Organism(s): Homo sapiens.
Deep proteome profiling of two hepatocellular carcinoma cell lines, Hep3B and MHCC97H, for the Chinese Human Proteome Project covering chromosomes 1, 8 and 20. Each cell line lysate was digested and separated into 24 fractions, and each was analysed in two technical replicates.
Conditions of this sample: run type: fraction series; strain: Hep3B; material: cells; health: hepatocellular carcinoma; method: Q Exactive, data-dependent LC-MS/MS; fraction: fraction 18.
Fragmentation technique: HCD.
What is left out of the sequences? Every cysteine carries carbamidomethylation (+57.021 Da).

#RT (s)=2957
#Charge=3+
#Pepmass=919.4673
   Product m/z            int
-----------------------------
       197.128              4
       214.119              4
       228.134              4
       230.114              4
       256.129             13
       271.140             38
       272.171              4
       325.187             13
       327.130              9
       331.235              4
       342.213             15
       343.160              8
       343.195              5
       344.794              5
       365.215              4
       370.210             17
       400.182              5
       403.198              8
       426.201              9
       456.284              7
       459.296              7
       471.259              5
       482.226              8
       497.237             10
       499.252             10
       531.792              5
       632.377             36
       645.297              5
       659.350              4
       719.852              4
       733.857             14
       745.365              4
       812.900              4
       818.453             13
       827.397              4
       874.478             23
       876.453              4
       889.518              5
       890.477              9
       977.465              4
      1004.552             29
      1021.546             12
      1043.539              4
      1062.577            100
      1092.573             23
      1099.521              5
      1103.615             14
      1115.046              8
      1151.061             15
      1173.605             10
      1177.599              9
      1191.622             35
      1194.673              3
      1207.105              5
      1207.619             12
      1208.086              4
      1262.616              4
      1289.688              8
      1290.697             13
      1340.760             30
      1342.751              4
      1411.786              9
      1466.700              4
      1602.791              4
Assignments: 197.13: b2-H2O, 325.19: b3-H2O, 331.24: y3, 343.20: b3, 456.28: b4, 459.30: y4, 733.86: b14++, 889.52: y8, 977.47: b18++, 1004.55: y9, 1099.52: b20++, 1103.62: y10, 1115.05: y20++, 1207.11: y22++, 1262.62: y23-NH3++, 1289.69: y11, 1290.70: y11 13C, 1466.70: b14
ID: LTQLASGHSHGTFEWVDSMLVQALK at M+1 (0.90)
PTMs: none; Formula: C123H191N33O37S; Intensity explained: 21%; Backbone bonds with an ion: 11 of 24; Protein match: Midasin (MDN1, Q9NU22); Residues: 2210-2234; Species: Homo sapiens; Order not fixed by the main ion series: L1-Q3, S6-E14, M19-L20, A23-K25